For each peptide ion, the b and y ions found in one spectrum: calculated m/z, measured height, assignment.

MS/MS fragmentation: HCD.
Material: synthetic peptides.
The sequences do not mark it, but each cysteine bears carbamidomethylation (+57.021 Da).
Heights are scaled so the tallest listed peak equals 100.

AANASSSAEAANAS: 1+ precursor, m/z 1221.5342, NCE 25
257.124:3% b3
328.162:6% b4
415.194:7% b5
502.226:4% b6
562.247:6% y6
589.258:7% b7
633.284:6% y7
660.295:17% b8
720.316:5% y8
789.337:54% b9
807.348:8% y9
860.374:67% b10
894.380:4% y10
931.412:50% b11
965.417:3% y11
1045.454:27% b12
1079.460:3% y12
1116.492:100% b13

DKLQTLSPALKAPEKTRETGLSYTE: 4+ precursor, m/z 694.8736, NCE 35
148.060:99% y1
244.129:38% b2
249.108:100% y2
293.663:1% b5 2+
357.213:26% b3
393.721:2% b7 2+
412.171:2% y3
442.248:1% b8 2+
485.272:8% b4
586.320:8% b5
633.874:9% b12 2+
664.353:2% y18 3+
699.404:7% b6
722.402:3% b20 3+
746.922:3% b14 2+
760.097:4% b21 3+
786.436:7% b7
789.108:15% b22 3+
810.970:1% b15 2+
843.462:2% b23 3+
883.488:2% b8
954.525:6% b9
1067.609:6% b10
1139.642:1% b21 2+
1183.158:4% b22 2+

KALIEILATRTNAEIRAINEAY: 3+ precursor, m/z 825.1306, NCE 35
182.081:36% y1
200.139:24% b2
253.118:7% y2
313.223:37% b3
426.307:24% b4
555.350:10% b5
668.434:6% b6
760.894:4% y13 2+
762.941:3% b14 2+
781.518:3% b7
811.418:9% y14 2+
819.483:9% b15 2+
836.426:3% y7
846.937:28% y15 2+
903.479:39% y16 2+
949.510:13% y8
960.021:49% y17 2+
1024.542:100% y18 2+
1081.084:64% y19 2+
1111.137:4% b20 2+
1137.626:67% y20 2+
1146.655:3% b21 2+
1149.590:3% y10
1173.145:64% y21 2+
1263.633:3% y11
1364.680:4% y12

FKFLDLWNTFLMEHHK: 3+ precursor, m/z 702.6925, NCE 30
147.113:19% y1
276.171:78% b2
284.172:38% y2
341.160:5% y5 2+
397.703:17% y6 2+
421.231:35% y3
423.239:44% b3
471.237:27% y7 2+
521.761:6% y8 2+
536.323:6% b4
550.273:35% y4
578.782:25% y9 2+
583.306:16% b9 2+
651.350:17% b5
671.822:17% y10 2+
681.314:100% y5
728.364:27% y11 2+
764.434:24% b6
785.877:40% y12 2+
794.398:97% y6
842.419:32% y13 2+
843.423:27% b13 2+
915.953:90% y14 2+
941.466:62% y7
950.513:8% b7
980.001:5% y15 2+
980.482:10% b15 2+
1042.514:44% y8
1064.556:10% b8
1156.557:60% y9
1165.604:19% b9
1312.672:5% b10
1342.636:27% y10

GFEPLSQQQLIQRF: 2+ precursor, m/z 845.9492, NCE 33
166.086:2% y1
205.097:54% b2
322.187:36% y2
334.140:9% b3
431.193:6% b4
450.246:58% y3
544.277:5% b5
563.330:48% y4
574.315:4% y9 2+
630.857:2% y10 2+
631.309:4% b6
676.414:34% y5
679.383:98% y11 2+
759.367:3% b7
804.473:38% y6
887.426:2% b8
932.531:49% y7
1015.484:1% b9
1060.590:35% y8
1147.622:100% y9
1260.706:20% y10
1357.759:76% y11
1486.801:4% y12

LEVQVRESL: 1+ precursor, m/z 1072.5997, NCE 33
243.134:21% b2
342.202:13% b3
470.261:22% b4
504.278:7% y4
569.329:12% b5
603.346:7% y5
725.430:23% b6
731.405:3% y6
830.473:69% y7
854.473:12% b7
941.505:10% b8
959.516:100% y8

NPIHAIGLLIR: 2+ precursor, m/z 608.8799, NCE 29
175.119:6% y1
212.103:11% b2
288.203:2% y2
325.187:31% b3
401.287:2% y3
446.790:48% y8 2+
462.246:14% b4
503.332:13% y9 2+
514.371:2% y4
533.283:9% b5
551.858:29% y10 2+
571.393:21% y5
646.367:6% b6
684.477:25% y6
703.389:2% b7
755.514:56% y7
816.473:2% b8
892.573:100% y8
929.557:2% b9
1005.657:13% y9